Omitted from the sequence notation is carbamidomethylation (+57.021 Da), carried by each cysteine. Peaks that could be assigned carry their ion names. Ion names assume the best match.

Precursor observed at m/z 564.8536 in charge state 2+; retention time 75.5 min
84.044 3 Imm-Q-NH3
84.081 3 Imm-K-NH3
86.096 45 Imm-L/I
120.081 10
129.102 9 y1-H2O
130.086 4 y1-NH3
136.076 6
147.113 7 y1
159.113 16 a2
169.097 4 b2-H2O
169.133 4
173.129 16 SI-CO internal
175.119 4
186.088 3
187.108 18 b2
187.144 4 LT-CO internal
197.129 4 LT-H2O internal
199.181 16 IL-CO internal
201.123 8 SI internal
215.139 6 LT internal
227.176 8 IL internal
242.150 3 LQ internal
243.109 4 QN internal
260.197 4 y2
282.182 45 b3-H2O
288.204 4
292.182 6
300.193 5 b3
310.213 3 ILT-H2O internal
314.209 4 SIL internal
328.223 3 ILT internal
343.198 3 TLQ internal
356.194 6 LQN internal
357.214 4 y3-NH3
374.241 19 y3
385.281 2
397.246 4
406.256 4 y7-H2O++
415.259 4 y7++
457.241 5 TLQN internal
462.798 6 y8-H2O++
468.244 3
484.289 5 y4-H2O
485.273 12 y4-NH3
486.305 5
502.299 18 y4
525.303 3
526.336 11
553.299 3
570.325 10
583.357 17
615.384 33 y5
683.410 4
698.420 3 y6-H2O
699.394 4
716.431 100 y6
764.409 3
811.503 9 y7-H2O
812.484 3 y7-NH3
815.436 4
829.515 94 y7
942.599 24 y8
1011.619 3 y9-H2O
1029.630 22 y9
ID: VSILTLQNLK (99%)
Chemical formula: C51H93N13O15
Error: +1.1 ppm
Cleavages seen: 9 of 9
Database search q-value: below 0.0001
Protein: TraB domain-containing protein (KIW84_075346, A0A9D5A1T1)
Measured neutral mass: 1127.693 Da

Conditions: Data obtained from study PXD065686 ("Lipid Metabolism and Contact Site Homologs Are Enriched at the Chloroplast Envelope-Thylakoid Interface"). The sample is from Lathyrus oleraceus. Sample conditions: material: chloroplast membrane fraction; extract: sucrose gradient membrane fraction, in-gel tryptic digest. The proteins had been digested by trypsin. MS instrument: Orbitrap Eclipse.